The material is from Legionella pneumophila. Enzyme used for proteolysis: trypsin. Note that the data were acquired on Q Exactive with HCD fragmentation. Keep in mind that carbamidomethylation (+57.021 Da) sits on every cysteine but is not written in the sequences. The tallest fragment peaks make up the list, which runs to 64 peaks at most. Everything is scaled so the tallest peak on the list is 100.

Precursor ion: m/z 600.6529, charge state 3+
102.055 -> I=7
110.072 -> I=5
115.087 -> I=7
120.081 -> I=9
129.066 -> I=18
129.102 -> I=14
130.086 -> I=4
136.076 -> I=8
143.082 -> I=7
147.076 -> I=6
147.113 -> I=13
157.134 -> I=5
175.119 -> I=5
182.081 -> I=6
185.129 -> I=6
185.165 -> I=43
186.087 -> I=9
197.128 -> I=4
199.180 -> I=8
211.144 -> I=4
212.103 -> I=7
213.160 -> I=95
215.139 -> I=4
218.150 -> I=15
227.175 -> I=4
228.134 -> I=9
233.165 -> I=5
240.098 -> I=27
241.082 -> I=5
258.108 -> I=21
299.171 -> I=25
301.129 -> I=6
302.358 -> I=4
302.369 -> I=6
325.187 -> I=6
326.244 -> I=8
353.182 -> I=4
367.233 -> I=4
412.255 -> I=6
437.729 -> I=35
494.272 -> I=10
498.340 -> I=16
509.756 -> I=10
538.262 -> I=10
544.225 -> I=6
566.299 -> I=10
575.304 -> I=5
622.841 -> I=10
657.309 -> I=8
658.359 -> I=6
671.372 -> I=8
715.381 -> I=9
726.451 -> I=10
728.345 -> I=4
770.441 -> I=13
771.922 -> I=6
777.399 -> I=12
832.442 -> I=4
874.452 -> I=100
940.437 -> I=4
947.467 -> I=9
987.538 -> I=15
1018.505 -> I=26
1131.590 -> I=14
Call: EQINALIAN(+0.98)EKLDEAK
Reliability: confident
Also possible: n/a
Molecular formula: C77H130N20O29 | Mass error: +3.1 ppm | Cleavages seen: 11 of 15 | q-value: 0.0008 | Neutral mass: 1798.937 Da
Annotation: {"147.11": "y1", "218.15": "y2", "575.30": "y5", "832.44": "y7", "947.47": "y8", "1018.51": "y9", "509.76": "y9^2", "1131.59": "y10", "566.30": "y10^2", "622.84": "y11^2", "658.36": "y12^2", "715.38": "y13^2", "771.92": "y14^2", "258.11": "b2", "129.10": "y1-H2O", "130.09": "y1-NH3", "240.10": "b2-H2O", "241.08": "b2-NH3", "353.18": "b3-H2O", "538.26": "b5-H2O", "102.06": "a1", "299.17": "internal-INA", "412.26": "internal-INAL"}